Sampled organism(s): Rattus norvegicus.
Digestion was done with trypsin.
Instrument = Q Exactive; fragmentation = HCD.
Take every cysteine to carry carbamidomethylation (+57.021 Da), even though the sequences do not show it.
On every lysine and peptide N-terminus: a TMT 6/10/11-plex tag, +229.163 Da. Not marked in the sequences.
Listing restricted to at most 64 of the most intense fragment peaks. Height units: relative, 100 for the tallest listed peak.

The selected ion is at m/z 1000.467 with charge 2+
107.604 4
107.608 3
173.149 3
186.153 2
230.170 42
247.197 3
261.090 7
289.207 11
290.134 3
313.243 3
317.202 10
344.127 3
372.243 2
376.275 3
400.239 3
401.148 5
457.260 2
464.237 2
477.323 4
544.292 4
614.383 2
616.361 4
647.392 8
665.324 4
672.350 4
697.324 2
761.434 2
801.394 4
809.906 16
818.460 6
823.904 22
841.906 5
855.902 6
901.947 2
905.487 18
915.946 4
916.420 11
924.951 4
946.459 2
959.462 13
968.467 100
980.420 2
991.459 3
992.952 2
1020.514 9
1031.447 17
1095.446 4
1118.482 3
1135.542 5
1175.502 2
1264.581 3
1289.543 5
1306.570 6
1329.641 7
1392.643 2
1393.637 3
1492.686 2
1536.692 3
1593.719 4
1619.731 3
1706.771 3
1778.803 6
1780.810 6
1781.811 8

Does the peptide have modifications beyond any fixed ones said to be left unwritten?
Yes, namely oxidation on M2.

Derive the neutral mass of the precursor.
The value is 1998.919 Da, the product of (m/z − 1.00728) and 2.

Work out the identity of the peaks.
y3 +PSS = 290.134 | y4 +K = 647.392 | y5 +N = 761.434 | y6 +G = 818.460 | y7 +S = 905.487 | y8 +D = 1020.514 | y9 +D = 1135.542 | y10 +E = 1264.581 | y11 +Q = 1392.643 | y13 +GS = 1536.692 | b1 +S = 317.202 | b2 +M[+15.9949] = 464.237 | b7 = 980.420 | b8 +D = 1095.446 | b12++ = 855.902 | y14-CH4SO = 1619.731 | b2-CH4SO = 400.239 | b3-CH4SO = 457.260 | b4-CH4SO = 544.292 | b5-CH4SO = 672.350 | b6-CH4SO = 801.394 | b7-CH4SO = 916.420 | b8-CH4SO = 1031.447 | b9-CH4SO = 1118.482 | b10-CH4SO = 1175.502 | b11-CH4SO = 1289.543 | a1 = 289.207 | precursor-CH4SO++ = 968.467 | precursor-H2O++ = 991.459 | int SGNK = 616.361 | whole tag = 230.170 | y11 M+1 = 1393.637

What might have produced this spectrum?
SM[+15.9949]GSQEDDSGNKPSS
Reliability: almost certain
Not ruled out: -

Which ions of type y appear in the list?
y3, y4, y5, y6, y7, y8, y9, y10, y11 and y13.

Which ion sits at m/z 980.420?
That peak, m/z 980.420, is b7: the first 7 residues (SMGSQED), charge 1+.

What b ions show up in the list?
b1, b2, b7, b8 and b12.